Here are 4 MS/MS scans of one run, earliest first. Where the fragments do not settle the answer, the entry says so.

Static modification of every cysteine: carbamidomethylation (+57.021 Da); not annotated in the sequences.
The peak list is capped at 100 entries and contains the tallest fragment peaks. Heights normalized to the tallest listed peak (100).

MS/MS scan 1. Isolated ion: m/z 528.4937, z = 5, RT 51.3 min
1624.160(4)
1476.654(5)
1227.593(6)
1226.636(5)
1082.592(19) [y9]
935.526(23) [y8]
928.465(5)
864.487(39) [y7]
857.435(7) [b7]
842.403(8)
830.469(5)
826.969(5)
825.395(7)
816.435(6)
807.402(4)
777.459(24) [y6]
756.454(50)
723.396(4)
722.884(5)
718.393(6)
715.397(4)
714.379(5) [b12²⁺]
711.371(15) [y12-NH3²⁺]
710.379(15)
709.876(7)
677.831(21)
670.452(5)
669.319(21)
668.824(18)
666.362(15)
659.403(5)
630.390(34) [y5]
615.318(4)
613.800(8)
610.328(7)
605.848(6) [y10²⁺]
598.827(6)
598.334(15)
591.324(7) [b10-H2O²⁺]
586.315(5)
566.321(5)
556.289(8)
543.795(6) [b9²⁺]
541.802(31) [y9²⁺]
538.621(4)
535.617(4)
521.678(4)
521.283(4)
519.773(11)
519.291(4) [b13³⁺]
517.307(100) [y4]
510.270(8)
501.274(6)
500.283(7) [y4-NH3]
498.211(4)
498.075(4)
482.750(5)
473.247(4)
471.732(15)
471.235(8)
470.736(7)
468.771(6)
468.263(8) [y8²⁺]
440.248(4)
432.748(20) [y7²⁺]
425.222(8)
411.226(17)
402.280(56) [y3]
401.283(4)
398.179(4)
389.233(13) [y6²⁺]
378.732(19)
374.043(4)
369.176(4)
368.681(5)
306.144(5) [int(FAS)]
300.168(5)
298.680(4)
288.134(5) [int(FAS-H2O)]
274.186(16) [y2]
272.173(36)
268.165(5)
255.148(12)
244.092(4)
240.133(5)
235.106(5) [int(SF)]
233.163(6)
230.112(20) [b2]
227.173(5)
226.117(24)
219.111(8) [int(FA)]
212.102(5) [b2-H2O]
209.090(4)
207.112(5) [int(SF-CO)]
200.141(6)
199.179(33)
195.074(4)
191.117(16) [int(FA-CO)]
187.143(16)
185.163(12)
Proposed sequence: TQEKEQIKTLNNKFASFIDKVR via the M+1 peak [good]
Formula: C117H193N33O36; Bonds covered: 12 of 21; Residues the ladder does not order: T1-Q2, E3-I7, K8-T9, L10-N12, V21-R22

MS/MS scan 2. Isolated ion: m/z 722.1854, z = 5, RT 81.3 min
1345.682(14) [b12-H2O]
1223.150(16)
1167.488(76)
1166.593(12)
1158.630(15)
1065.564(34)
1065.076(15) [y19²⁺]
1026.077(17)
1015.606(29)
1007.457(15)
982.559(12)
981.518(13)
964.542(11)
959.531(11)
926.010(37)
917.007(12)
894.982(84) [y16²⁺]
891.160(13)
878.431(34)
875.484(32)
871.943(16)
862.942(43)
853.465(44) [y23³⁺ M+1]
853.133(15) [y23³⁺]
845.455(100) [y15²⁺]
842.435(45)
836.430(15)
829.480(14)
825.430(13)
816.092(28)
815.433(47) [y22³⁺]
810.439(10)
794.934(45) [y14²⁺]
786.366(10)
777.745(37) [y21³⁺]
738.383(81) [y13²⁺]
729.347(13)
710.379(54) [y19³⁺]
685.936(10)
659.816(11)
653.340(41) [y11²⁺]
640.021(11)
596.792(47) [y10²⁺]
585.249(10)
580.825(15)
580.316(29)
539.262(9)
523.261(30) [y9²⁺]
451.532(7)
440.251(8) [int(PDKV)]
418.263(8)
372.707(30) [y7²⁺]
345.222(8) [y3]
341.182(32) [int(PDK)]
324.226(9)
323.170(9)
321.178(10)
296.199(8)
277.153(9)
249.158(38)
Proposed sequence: [+43.0058]-M[+15.9949]TMDKTGLLLLSDPDKVTIGLLFWDGRGEGLR [tentative] or [+43.0058]-MTM[+15.9949]DKTGLLLLSDPDKVTIGLLFWDGRGEGLR [tentative]
Same sequence; the site is what is uncertain.

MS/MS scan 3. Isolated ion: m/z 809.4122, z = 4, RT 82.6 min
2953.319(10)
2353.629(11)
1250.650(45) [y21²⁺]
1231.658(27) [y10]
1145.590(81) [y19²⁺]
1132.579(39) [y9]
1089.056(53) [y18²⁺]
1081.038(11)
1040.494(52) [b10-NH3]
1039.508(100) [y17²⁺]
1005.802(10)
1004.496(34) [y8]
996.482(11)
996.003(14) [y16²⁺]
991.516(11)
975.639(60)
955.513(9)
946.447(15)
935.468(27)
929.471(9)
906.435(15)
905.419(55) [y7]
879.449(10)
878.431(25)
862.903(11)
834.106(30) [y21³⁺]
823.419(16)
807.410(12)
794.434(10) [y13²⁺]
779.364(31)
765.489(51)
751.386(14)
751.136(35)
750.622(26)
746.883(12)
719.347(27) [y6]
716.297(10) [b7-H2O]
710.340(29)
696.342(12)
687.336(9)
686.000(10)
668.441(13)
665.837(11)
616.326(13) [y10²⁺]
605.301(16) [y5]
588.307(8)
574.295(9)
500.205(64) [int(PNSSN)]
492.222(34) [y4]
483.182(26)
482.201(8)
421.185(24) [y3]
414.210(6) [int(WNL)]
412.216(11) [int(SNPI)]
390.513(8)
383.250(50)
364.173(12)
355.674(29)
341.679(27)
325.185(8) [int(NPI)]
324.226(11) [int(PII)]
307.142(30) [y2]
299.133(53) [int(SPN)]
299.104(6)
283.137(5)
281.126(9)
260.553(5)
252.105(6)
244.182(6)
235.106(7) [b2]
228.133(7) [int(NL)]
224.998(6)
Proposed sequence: FSPNSSNPIIVSCGWDKLVKVWNLANCK via the M+1 peak [good]
Formula: C145H225N39O41S2; Bonds covered: 16 of 27; Residues the ladder does not order: F1-S2, P3-N7, P8-I9, C13-W15, D16-L18, C27-K28

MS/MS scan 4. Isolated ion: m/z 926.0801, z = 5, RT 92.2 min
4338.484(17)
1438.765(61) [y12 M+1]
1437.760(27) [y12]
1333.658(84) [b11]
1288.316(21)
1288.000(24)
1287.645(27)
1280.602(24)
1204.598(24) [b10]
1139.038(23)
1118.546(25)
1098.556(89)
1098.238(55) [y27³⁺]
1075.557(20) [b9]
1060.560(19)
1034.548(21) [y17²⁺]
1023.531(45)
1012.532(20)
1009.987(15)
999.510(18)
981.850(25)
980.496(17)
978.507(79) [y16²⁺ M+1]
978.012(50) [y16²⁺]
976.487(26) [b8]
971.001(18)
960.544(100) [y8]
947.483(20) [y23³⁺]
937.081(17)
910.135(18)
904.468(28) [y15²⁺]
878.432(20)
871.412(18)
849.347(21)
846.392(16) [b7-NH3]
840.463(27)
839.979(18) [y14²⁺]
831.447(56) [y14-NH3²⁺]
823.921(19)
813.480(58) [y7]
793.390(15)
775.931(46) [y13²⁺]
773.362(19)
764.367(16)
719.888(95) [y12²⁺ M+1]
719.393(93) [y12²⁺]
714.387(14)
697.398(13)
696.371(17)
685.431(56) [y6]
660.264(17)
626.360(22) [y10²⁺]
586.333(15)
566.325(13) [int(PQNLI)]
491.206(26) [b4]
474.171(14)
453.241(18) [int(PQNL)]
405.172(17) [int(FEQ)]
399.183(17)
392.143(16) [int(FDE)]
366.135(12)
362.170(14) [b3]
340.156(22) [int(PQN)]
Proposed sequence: VFDEFKPLVEEPQNLIKQNCELFEQLGEYKFQNALLVR via the M+1 peak [fair] or VFDEFKPLVEEPQN[+0.9840]LIKQNCELFEQLGEYKFQNALLVR [speculative] or VFDEFKPLVEEPQNLIKQN[+0.9840]CELFEQLGEYKFQNALLVR [speculative] or VFDEFKPLVEEPQNLIKQ[+0.9840]NCELFEQLGEYKFQNALLVR [speculative]

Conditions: The biological material was derived from Homo sapiens. Conditions of this sample: material: urine; method: MStern blot, Q Exactive, 75 min gradient, DDA. Protease for the digest: trypsin. Ion dissociation was performed by HCD.